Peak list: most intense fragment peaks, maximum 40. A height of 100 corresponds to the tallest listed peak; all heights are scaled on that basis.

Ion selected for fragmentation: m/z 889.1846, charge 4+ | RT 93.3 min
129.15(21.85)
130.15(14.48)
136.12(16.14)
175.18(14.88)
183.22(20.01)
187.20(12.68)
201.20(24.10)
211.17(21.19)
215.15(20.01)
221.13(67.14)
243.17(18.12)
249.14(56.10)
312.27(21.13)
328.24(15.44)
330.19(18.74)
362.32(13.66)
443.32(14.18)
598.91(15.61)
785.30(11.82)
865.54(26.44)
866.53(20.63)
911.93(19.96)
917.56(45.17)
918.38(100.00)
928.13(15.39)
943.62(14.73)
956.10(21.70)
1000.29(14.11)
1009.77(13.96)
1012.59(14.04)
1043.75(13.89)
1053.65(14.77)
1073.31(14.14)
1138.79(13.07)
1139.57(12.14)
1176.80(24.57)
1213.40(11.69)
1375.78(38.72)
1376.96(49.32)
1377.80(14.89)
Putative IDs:
* TFLEAELPDDFTAHLFMSFSNKFPHSSPNVK, tentative
Observed mass: 3552.709 Da
Ion assignments: 865.54 is y8; 1012.59 is y9; 1138.79 is y20^2; 1375.78 is y24^2; 917.56 is y24^3; 249.14 is b2; 362.32 is b3; 129.15 is y1-H2O; 918.38 is y16-H2O^2; 1043.75 is y18-H2O^2; 221.13 is a2

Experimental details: Species of origin: Mus musculus. Synaptic membranes from P15 brains; IP with anti-GluD1 or rabbit IgG cross-linked to protein G magnetic beads; on-bead trypsin/LysC digestion, C18 StageTip; nanoLC C18 50 cm, 100 min gradient; Orbitrap Fusion, HCD, ion trap MS/MS. Recorded for this sample: strain: Swiss; material: brain synaptic membrane fraction; time: postnatal day 15; extract: immunoprecipitation, on-bead tryptic digest. The digesting enzyme was trypsin. Which instrument and fragmentation? Orbitrap Fusion Lumos and HCD. Expect fragment mass errors of up to 0.5 m/z.